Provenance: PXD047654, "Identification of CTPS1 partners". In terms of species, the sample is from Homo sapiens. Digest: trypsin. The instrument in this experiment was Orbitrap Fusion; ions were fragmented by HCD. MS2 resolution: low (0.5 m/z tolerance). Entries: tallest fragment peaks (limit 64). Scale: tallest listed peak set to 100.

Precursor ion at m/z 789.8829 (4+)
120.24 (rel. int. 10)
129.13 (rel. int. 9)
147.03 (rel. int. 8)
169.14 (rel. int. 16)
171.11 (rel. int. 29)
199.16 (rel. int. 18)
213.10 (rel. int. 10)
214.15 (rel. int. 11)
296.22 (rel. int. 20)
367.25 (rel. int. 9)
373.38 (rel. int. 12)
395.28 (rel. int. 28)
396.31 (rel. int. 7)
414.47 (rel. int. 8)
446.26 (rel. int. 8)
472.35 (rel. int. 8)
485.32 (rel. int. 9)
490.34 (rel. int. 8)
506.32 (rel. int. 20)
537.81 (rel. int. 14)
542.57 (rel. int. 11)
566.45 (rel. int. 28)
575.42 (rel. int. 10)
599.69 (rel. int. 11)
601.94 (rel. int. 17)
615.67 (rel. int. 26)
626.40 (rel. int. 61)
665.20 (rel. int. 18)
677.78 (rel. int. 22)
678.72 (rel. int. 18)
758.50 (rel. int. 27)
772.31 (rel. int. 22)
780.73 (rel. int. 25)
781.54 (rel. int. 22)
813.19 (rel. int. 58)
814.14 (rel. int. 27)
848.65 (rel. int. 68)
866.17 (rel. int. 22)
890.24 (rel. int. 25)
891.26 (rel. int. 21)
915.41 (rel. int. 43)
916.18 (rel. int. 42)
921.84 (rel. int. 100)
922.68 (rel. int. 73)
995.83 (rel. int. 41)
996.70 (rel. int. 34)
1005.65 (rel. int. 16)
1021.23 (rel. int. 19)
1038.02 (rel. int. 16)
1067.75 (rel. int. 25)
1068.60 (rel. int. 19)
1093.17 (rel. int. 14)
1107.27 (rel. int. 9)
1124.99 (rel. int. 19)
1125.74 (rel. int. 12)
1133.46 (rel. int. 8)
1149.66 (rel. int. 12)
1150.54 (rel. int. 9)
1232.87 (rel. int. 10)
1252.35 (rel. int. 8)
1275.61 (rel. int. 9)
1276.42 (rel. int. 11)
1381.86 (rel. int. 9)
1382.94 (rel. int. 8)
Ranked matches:
- TPPVPDSGSANGSFFAPSRDM[+15.9949]YSHYVLLK (prob. 99%)
Modifications: oxidation on M21
Elemental formula: C142H210N36O44S
Calculated monoisotopic mass: 3155.5022 Da
Bond coverage: 13 of 28
Observed mass: 3155.502 Da
Order not shown by the fragments: T1-P2, P5-D6, S7-A10, G12-S13, P17-S23, H24-Y25
Peak labels:
120.24 (rel. int. 10) "Imm-F"
129.13 (rel. int. 9) "y1-H2O"
147.03 (rel. int. 8) "y1"
169.14 (rel. int. 16) "none"
171.11 (rel. int. 29) "a2"
199.16 (rel. int. 18) "b2"
213.10 (rel. int. 10) "none"
214.15 (rel. int. 11) "none"
296.22 (rel. int. 20) "b3"
367.25 (rel. int. 9) "none"
373.38 (rel. int. 12) "y3"
395.28 (rel. int. 28) "b4"
396.31 (rel. int. 7) "b4 M+1"
414.47 (rel. int. 8) "none"
446.26 (rel. int. 8) "none"
472.35 (rel. int. 8) "y4"
485.32 (rel. int. 9) "none"
490.34 (rel. int. 8) "none"
506.32 (rel. int. 20) "none"
537.81 (rel. int. 14) "none"
542.57 (rel. int. 11) "none"
566.45 (rel. int. 28) "none"
575.42 (rel. int. 10) "none"
599.69 (rel. int. 11) "none"
601.94 (rel. int. 17) "none"
615.67 (rel. int. 26) "none"
626.40 (rel. int. 61) "none"
665.20 (rel. int. 18) "none"
677.78 (rel. int. 22) "none"
678.72 (rel. int. 18) "none"
758.50 (rel. int. 27) "none"
772.31 (rel. int. 22) "y6"
780.73 (rel. int. 25) "none"
781.54 (rel. int. 22) "none"
813.19 (rel. int. 58) "y13 2+"
814.14 (rel. int. 27) "none"
848.65 (rel. int. 68) "y14 2+"
866.17 (rel. int. 22) "none"
890.24 (rel. int. 25) "none"
891.26 (rel. int. 21) "none"
915.41 (rel. int. 43) "none"
916.18 (rel. int. 42) "none"
921.84 (rel. int. 100) "y15 2+ or y25 3+"
922.68 (rel. int. 73) "none"
995.83 (rel. int. 41) "y16 2+"
996.70 (rel. int. 34) "none"
1005.65 (rel. int. 16) "y8-NH3 or b11-H2O"
1021.23 (rel. int. 19) "none"
1038.02 (rel. int. 16) "none"
1067.75 (rel. int. 25) "y18 2+"
1068.60 (rel. int. 19) "none"
1093.17 (rel. int. 14) "none"
1107.27 (rel. int. 9) "none"
1124.99 (rel. int. 19) "y19 2+"
1125.74 (rel. int. 12) "none"
1133.46 (rel. int. 8) "none"
1149.66 (rel. int. 12) "b22 2+ or b13-H2O"
1150.54 (rel. int. 9) "none"
1232.87 (rel. int. 10) "none"
1252.35 (rel. int. 8) "none"
1275.61 (rel. int. 9) "y23 2+"
1276.42 (rel. int. 11) "none"
1381.86 (rel. int. 9) "y25 2+"
1382.94 (rel. int. 8) "none"